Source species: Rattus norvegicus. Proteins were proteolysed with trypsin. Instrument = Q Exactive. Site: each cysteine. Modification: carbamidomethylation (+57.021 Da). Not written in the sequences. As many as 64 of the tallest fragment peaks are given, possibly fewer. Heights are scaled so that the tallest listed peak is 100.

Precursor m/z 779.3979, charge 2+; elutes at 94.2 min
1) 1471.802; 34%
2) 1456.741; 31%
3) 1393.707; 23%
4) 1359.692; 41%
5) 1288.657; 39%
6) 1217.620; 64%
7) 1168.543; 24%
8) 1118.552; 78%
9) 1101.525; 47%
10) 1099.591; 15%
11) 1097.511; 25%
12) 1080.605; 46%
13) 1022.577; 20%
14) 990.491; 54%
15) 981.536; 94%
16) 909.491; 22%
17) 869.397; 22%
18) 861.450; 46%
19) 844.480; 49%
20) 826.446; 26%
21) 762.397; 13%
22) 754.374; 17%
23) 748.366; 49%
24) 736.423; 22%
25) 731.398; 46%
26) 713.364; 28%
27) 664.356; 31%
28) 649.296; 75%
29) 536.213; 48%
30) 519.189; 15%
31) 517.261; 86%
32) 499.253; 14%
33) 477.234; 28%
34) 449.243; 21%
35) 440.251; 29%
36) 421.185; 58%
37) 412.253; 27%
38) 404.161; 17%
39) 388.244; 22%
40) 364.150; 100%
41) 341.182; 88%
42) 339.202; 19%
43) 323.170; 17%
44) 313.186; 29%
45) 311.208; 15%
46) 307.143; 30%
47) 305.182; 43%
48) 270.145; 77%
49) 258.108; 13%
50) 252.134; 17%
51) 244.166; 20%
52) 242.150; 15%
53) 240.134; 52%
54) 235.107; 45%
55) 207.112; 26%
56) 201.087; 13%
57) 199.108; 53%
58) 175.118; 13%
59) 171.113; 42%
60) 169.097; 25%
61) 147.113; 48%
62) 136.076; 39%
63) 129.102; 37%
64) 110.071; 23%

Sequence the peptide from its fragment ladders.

At charge 2+, a precursor m/z of 779.3979 gives a neutral mass of 1556.781 Da.

y series | from C-terminus | start H2O + H+ (19.018):
y1 147.113: +128.095 = K
y2 307.143: +160.030 = C(+57.02)
y3 421.185: +114.042 = N
y4 536.213: +115.028 = D
y5 649.296: +113.083 = L/I
y6 748.366: +99.070 = V
y7 861.450: +113.084 = L/I
y8 990.491: +129.041 = E
y9 1118.552: +128.061 = Q
y10 1217.620: +99.068 = V
y11 1288.657: +71.037 = A
y12 1359.692: +71.035 = A
y13 1456.741: +97.049 = P
Spacing between the final y ion and MH+: 101.05 = T

b series, read from the N-terminus, starting from a proton (1.007):
b2 199.108: +198.101 = a gap, perhaps P + T
b3 270.145: +71.037 = A
b4 341.182: +71.037 = A
b5 440.251: +99.069 = V

The peptide comes out as TPAAVQELVLDNCK, calculated mass 1556.787 Da. Caveat: nothing in these steps tells L from I.

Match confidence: 99%
Peak annotations: 147.113 is y1 +K, 307.143 is y2 +C, 421.185 is y3 +N, 536.213 is y4 +D, 649.296 is y5 +L, 748.366 is y6 +V, 861.450 is y7 +L, 990.491 is y8 +E, 1118.552 is y9 +Q, 1217.620 is y10 +V, 1288.657 is y11 +A, 1359.692 is y12 +A, 1456.741 is y13 +P, 199.108 is b2 +TP, 270.145 is b3 +A, 341.182 is b4 +A, 440.251 is b5 +V, 129.102 is y1-H2O, 404.161 is y3-NH3, 519.189 is y4-NH3, 1101.525 is y9-NH3, 252.134 is b3-H2O, 323.170 is b4-H2O, 171.113 is a2, 242.150 is a3, 313.186 is a4, 412.253 is a5, 169.097 is internal PA, 240.134 is internal PAA, 258.108 is internal QE, 339.202 is internal PAAV